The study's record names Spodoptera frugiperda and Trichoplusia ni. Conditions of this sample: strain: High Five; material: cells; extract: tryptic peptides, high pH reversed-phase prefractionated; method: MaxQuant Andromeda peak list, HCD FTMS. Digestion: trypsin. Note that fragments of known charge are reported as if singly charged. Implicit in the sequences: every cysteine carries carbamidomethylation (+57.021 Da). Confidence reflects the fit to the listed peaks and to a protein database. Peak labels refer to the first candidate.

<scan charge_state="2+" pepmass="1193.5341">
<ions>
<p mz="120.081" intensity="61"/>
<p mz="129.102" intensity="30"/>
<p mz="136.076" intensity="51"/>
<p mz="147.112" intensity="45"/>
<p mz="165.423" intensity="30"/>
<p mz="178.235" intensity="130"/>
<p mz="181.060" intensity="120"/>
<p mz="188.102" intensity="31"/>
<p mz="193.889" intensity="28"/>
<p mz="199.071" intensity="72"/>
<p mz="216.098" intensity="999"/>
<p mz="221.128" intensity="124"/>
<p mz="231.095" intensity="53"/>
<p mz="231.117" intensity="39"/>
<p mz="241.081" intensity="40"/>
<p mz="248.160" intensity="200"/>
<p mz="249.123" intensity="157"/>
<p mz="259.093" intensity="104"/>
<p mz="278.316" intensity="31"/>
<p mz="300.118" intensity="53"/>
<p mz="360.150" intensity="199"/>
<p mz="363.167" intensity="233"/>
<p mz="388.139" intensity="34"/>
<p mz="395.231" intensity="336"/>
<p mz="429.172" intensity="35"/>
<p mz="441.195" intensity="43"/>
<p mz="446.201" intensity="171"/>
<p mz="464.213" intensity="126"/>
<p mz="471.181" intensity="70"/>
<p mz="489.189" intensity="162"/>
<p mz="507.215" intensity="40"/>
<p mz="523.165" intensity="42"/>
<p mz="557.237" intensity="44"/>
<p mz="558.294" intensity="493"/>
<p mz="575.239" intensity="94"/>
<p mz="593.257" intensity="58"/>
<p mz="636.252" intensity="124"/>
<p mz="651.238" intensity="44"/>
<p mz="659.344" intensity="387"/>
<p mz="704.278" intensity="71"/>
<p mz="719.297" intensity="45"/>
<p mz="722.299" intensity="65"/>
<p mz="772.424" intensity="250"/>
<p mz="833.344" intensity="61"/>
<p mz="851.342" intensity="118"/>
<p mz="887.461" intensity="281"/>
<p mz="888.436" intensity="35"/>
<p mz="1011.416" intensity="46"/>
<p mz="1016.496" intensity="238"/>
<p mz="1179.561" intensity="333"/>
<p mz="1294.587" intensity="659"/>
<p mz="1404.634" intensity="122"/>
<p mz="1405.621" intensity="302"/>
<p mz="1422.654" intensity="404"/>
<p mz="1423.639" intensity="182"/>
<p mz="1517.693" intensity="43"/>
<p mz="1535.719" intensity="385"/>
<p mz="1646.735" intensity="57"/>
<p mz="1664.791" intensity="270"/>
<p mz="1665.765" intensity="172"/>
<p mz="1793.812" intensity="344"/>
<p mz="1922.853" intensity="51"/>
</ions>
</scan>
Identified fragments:
147.112 y1
248.160 y2
395.231 y3
558.294 y4
659.344 y5
772.424 y6
887.461 y7
1016.496 y8
1179.561 y9
1294.587 y10
1422.654 y11
1535.719 y12
1664.791 y13
1793.812 y14
1922.853 y15
216.098 b2
363.167 b3
464.213 b4
593.257 b5
722.299 b6
851.342 b7
129.102 y1-18
1404.634 y11-18
1405.621 y11-17
199.071 b2-17
446.201 b4-18
575.239 b5-18
188.102 a2
221.128 internal-FT-28
241.081 internal-EE-18
249.123 internal-FT
259.093 internal-EE
523.165 internal-DYED
120.081 immonium F
136.076 immonium Y
Call: SQFTEEELQDYEDLTYFTK
How sure: firm, 99%
Modifications: none | Molecular formula: C107H152N22O40 | Precursor mass error: +0.0 ppm | Cleavages seen: 17 of 18 | Precursor neutral mass: 2385.054 Da